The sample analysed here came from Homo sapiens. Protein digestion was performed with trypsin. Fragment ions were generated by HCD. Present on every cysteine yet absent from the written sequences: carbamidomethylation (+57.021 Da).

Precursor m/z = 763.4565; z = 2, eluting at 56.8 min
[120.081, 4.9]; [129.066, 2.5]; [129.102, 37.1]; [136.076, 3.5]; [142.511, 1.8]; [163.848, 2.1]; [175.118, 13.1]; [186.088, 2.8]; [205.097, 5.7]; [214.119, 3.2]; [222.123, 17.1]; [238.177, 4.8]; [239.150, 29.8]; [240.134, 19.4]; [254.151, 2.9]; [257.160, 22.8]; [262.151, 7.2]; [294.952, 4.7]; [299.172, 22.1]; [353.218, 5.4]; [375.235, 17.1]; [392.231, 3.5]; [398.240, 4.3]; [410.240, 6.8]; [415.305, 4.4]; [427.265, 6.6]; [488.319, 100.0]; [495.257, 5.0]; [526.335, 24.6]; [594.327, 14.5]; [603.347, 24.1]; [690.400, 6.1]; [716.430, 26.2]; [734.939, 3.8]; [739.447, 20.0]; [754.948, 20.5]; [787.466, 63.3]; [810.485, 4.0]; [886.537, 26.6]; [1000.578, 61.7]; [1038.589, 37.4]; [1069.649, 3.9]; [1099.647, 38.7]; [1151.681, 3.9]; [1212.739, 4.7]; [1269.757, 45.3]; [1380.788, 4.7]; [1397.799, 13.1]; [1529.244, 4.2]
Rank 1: KQGLVNVALDILSR
Probability: 0.99
Observed mass: 1524.898 Da
Ions assigned: y4 (488.319), y7 (787.466), y9 (1000.578), y12 (1269.757), y10 (1099.647), b10 (1038.589), b2-H2O (239.150), y8 (886.537), y6 (716.430), b5 (526.335), y5 (603.347), b2 (257.160), int(QGL) (299.172), parent-NH3^2 (754.948), b7 (739.447), b2-NH3 (240.134), y3 (375.235), y1 (175.118), y13 (1397.799), y2 (262.151), b4-NH3 (410.240), b4 (427.265), y13-H2O^2 (690.400), y13-NH3 (1380.788), y11 (1212.739), int(QGLV) (398.240), b8 (810.485), b11 (1151.681), int(VN) (214.119), int(QG) (186.088)